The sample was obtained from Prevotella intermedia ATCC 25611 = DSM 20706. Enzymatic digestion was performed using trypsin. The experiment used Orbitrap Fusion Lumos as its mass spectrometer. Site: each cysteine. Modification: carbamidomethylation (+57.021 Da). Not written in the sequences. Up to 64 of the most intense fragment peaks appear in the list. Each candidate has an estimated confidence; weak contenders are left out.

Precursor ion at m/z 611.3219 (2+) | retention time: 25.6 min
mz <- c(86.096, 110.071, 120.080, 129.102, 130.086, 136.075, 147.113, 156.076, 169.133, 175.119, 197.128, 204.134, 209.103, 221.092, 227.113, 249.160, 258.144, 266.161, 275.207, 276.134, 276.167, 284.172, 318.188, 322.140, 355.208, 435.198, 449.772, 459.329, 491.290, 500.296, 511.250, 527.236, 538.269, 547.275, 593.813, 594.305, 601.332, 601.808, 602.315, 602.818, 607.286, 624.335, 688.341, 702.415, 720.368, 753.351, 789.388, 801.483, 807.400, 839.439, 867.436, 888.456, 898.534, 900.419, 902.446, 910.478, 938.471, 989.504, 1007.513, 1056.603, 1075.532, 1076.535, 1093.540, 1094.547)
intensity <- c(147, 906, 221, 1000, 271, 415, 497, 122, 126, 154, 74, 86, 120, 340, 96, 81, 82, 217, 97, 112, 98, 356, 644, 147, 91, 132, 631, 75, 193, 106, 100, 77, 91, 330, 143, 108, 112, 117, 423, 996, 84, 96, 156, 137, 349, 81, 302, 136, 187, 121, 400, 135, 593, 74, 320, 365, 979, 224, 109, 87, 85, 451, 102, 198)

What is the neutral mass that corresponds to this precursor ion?
Computed: 1220.629 Da. Method: (m/z − 1.00728) × 2.

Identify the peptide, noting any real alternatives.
{"RYDTALFAHK": "99%"}

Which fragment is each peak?
86.096: L/I immonium, 110.071: H immonium, 120.080: F immonium, 129.102: y1-H2O, 130.086: y1-NH3, 136.075: Y immonium, 147.113: y1, 209.103: internal-AH, 266.161: y2-H2O, 284.172: y2, 355.208: y3, 435.198: b3, 538.269: b9(2+), 602.315: precursor-H2O(2+), 607.286: b5, 720.368: b6, 839.439: a7, 867.436: b7, 910.478: a8, 938.471: b8, 1075.532: b9

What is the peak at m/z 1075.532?
m/z 1075.532: b9, the first 9 residues (RYDTALFAH), charge 1+.

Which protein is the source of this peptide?
tRNA-t(6)A37 methylthiotransferase (PI172_1356, A0AAD1BI80), residues 306 to 315; the same sequence is also encoded elsewhere (other genes: 12).

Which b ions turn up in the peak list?
b3, b5, b6, b7, b8 and b9.